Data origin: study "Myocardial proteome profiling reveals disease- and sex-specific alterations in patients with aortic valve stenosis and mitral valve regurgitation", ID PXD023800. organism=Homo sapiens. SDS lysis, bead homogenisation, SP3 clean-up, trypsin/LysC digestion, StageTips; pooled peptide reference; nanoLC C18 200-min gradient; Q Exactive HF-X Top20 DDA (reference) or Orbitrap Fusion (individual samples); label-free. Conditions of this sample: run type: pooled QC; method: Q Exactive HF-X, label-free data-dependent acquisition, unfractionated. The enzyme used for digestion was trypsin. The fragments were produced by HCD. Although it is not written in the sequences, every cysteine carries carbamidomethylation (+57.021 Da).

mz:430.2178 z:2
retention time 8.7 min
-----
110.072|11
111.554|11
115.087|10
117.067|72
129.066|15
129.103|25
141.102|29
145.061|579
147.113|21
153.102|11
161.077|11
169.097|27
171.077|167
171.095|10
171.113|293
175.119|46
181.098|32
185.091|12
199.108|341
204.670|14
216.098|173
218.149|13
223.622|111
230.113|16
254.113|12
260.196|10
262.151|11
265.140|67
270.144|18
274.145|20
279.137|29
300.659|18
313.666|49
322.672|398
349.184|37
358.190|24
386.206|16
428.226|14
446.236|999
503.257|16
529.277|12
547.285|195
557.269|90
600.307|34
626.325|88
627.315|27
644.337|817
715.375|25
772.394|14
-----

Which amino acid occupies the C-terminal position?
Arginine, R.

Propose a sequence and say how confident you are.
{"SGAPTPSSR": "near certain"}

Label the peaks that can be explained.
117.067 (a2) | 129.066 (int. GA) | 141.102 (int. AP-CO) | 145.061 (b2) | 169.097 (int. AP) | 171.113 (int. PT-CO) | 175.119 (y1) | 181.098 (int. PT-H2O) | 185.091 (int. PS) | 199.108 (int. PT) | 216.098 (b3) | 223.622 (y4(2+)) | 262.151 (y2) | 265.140 (y5-H2O(2+)) | 270.144 (int. APT) | 274.145 (y5(2+)) | 313.666 (y6-H2O(2+)) | 322.672 (y6(2+)) | 349.184 (y3) | 358.190 (y7(2+)) | 428.226 (y4-H2O) | 446.236 (y4) | 529.277 (y5-H2O) | 547.285 (y5) | 626.325 (y6-H2O) | 627.315 (y6-NH3) | 644.337 (y6) | 715.375 (y7) | 772.394 (y8)

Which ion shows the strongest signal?
m/z 446.236: y4, the last 4 residues (PSSR), charge 1+.

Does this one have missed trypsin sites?
Zero.

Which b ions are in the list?
b2 and b3.